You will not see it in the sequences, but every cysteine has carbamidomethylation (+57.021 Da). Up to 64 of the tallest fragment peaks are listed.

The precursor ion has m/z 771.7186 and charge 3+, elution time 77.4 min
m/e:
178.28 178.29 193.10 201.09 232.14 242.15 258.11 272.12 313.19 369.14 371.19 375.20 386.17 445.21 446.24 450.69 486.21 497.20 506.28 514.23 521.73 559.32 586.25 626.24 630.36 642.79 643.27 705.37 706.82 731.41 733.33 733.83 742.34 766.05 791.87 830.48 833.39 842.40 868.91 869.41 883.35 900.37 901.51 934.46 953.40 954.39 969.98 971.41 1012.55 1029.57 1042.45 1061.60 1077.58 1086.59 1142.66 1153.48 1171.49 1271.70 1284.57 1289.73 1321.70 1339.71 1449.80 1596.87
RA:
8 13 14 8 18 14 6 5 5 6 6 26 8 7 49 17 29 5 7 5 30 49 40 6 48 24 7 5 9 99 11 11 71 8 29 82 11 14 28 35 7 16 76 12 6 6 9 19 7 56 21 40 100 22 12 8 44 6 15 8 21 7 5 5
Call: QEQQEQEAAELQAVTAIAE(+14.02)GR - high
Modifications: methylation on E19
Theoretical neutral mass: 2312.1244 Da
Mass error: +4.1 ppm
Share of listed intensity explained: 55%
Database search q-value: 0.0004
Observed mass: 2312.134 Da
Ions assigned:
- internal EA, 201.09
- y2, 232.14
- internal LQ, 242.15
- b2, 258.11
- internal EAA, 272.12
- internal LQA, 313.19
- b3-NH3, 369.14
- internal ELQ, 371.19
- y3, 375.20
- b3, 386.17
- y4, 446.24
- b4-NH3, 497.20
- y10-H2O++, 506.28
- b4, 514.23
- y5, 559.32
- b5-NH3, 626.24
- y6, 630.36
- b5, 643.27
- y7, 731.41
- precursor-NH3+++, 766.05
- y8, 830.48
- b7-NH3, 883.35
- b7, 900.37
- y9, 901.51
- b8-H2O, 953.40
- b8-NH3, 954.39
- b8, 971.41
- y10-NH3, 1012.55
- y10, 1029.57
- b9, 1042.45
- y11, 1142.66
- b10-H2O, 1153.48
- b10, 1171.49
- y12, 1271.70
- b11, 1284.57

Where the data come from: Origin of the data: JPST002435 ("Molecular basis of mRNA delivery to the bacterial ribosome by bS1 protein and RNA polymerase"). The sample material stems from Escherichia coli. Experimental condition: fraction: peptide SEC fraction 8. enzyme=trypsin. The peptide ions were fragmented by HCD; the mass spectrometer was Orbitrap Fusion Lumos.